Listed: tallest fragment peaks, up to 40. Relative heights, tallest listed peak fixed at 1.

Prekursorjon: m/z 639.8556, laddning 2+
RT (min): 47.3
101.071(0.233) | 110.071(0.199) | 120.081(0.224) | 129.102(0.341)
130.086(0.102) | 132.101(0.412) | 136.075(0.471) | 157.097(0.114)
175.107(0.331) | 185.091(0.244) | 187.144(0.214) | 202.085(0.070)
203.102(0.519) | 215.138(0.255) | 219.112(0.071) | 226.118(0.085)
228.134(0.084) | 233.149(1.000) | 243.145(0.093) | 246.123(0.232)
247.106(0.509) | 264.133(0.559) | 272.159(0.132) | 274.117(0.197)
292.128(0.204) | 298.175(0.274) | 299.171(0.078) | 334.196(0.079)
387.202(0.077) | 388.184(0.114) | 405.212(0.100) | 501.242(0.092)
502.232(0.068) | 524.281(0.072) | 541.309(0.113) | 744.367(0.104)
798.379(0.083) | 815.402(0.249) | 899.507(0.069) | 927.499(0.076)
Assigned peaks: 233.149 (y2); 264.133 (a2); 203.102 (int. TT); 136.075 (immonium Y); 132.101 (y1); 175.107 (int. TT-CO); 215.138 (y2-H2O); 815.402 (b7-NH3); 185.091 (int. TT-H2O); 101.071 (a1); 292.128 (b2); 274.117 (b2-H2O); 388.184 (b3-NH3); 744.367 (b6-NH3); 405.212 (b3); 243.145 (int. NK); 501.242 (b4-H2O); 228.134 (int. LN); 334.196 (y3); 299.171 (int. NAL); 387.202 (b3-H2O); 927.499 (b8-H2O); 502.232 (b4-NH3)
Top hit: QYLNKNALTTL (prob. 99%)
Mods: none; Chemical formula: C57H95N15O18; Theoretical neutral mass: 1277.6980 Da; Mass error: -1.0 ppm; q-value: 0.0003; Neutral mass: 1277.697 Da

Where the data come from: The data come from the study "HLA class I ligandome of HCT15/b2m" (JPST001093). Species sampled: Homo sapiens. Was there a digestion step? No, the peptides were measured without protease treatment. What were the spectra measured on? Q Exactive.